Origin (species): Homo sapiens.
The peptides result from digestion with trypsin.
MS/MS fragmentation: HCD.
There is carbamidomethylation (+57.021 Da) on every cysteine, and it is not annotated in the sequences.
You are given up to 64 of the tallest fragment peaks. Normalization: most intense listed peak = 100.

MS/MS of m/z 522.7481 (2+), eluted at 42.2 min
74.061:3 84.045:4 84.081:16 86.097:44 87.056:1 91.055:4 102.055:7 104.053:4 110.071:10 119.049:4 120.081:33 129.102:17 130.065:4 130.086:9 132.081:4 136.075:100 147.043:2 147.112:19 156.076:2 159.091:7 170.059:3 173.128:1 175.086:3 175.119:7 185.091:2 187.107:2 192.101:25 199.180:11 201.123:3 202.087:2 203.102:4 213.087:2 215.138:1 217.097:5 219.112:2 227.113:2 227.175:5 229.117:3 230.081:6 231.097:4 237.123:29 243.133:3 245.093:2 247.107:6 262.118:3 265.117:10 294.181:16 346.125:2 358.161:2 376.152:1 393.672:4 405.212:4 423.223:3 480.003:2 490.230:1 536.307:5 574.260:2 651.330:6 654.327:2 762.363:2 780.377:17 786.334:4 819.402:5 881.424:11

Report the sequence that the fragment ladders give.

Converting the precursor at m/z 522.7481 (2+) to neutral mass gives 1043.482 Da.

y series from the C-terminal end, starting value H2O + H+ (19.018):
y1 147.112: +128.094 = K
y2 294.181: +147.069 = F
y3 423.223: +129.042 = E
y4 536.307: +113.084 = L/I
y5 651.330: +115.023 = D
y6 780.377: +129.047 = E
y7 881.424: +101.047 = T
Delta (MH+ - last y): 163.06 = Y

YTEDLEFK, calculated mass 1043.481 Da, is the peptide that was matched. These steps cannot tell L from I.

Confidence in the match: 99%
Fragment ions:
* 74.061 = immonium T
* 84.045 = immonium E-H2O
* 84.081 = immonium K-NH3
* 86.097 = immonium L/I
* 102.055 = immonium E
* 120.081 = immonium F
* 129.102 = y1-H2O
* 130.086 = y1-NH3
* 136.075 = immonium Y
* 147.112 = y1
* 201.123 = int. DL-CO
* 203.102 = int. TE-CO
* 213.087 = int. TE-H2O
* 215.138 = int. LE-CO
* 229.117 = int. DL
* 231.097 = int. TE
* 237.123 = a2
* 243.133 = int. LE
* 247.107 = b2-H2O
* 265.117 = b2
* 294.181 = y2
* 346.125 = int. TED
* 358.161 = int. EDL
* 376.152 = b3-H2O
* 405.212 = y3-H2O
* 423.223 = y3
* 536.307 = y4
* 651.330 = y5
* 762.363 = y6-H2O
* 780.377 = y6
* 881.424 = y7